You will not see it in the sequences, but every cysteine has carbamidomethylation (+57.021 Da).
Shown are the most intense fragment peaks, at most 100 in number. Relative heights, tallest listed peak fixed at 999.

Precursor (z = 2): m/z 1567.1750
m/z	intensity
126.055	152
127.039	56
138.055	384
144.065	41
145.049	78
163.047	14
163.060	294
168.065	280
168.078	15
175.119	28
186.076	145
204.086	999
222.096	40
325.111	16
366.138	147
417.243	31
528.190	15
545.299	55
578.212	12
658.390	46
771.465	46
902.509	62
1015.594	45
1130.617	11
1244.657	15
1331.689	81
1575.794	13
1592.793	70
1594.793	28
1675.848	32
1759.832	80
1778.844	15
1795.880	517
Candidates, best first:
1) N[Glycan:HexNAc2Hex7]FSNDIMLLQLER (fairly confident)
Modifications: an N-glycan of composition HexNAc2Hex7 on N1
Calculated monoisotopic mass: 3132.3313 Da
Mass error: +1.3 ppm
Explained intensity: 78%
Backbone bonds with an ion: 10 of 12
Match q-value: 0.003
Observed mass: 3132.335 Da
Residues the ladder does not order: N1-F2, L11-E12
Peak identities: 175.119 is y1, 417.243 is y3, 545.299 is y4, 658.390 is y5, 771.465 is y6, 902.509 is y7, 1015.594 is y8, 1130.617 is y9, 1244.657 is y10, 1331.689 is y11, 578.212 is b5, 138.055 is ox HexNAc fragment, 144.065 is ox HexNAc fragment, 168.065 is ox HexNAc-2H2O, 186.076 is ox HexNAc-H2O, 204.086 is ox HexNAc, 366.138 is ox HexHexNAc, 528.190 is ox Hex2HexNAc, 1592.793 is Y0, 1795.880 is Y1

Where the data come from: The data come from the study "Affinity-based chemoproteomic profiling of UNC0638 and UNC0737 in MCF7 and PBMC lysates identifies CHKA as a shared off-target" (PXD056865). The origin of the sample is Homo sapiens. Conditions of this sample: strain: peripheral blood mononuclear cells; material: whole cell lysate; extract: affinity pull-down on immobilised UNC0965 (biotinylated UNC0638). Peptides were generated by digestion with trypsin. The measurements were made on Q Exactive. These are deconvoluted peaks, so an ion of higher charge, the precursor included, can appear at its 1+ m/z.